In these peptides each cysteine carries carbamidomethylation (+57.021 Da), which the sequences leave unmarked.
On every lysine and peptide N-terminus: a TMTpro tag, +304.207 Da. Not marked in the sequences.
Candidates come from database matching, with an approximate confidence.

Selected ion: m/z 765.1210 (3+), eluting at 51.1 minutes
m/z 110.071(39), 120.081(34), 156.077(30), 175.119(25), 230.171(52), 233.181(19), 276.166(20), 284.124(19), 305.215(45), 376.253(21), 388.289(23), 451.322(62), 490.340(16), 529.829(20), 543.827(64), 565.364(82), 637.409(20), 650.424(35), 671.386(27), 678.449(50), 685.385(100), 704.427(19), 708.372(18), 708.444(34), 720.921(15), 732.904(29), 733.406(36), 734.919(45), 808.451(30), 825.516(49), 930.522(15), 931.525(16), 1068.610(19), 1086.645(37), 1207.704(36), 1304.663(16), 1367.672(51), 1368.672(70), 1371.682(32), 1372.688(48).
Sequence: KYGEPGEVFINK
Estimated confidence: very high
Calculated mass: 2292.3300 Da; Mass error: +4.9 ppm; Protein match: Splicing factor, proline- and glutamine-rich (SFPQ, P23246); Protein positions: 319-330; Measured neutral mass: 2292.341 Da; Stretches of unproven order: K1-E4, P5-E7
Ions assigned:
| m/z | ion |
|---|---|
| 120.081 | Imm-F |
| 284.124 | internal GEP |
| 305.215 | cleaved tag |
| 451.322 | y1 |
| 543.827 | b4^2+ |
| 565.364 | y2 |
| 678.449 | y3 |
| 685.385 | b7^2+ |
| 734.919 | b8^2+ |
| 808.451 | b9^2+ |
| 825.516 | y4 |
| 1086.645 | b4 |
| 1207.704 | y8 |

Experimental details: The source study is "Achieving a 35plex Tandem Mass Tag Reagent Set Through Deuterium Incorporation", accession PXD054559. The biological material was derived from Homo sapiens. The proteins had been digested by trypsin. The fragmentation method was HCD.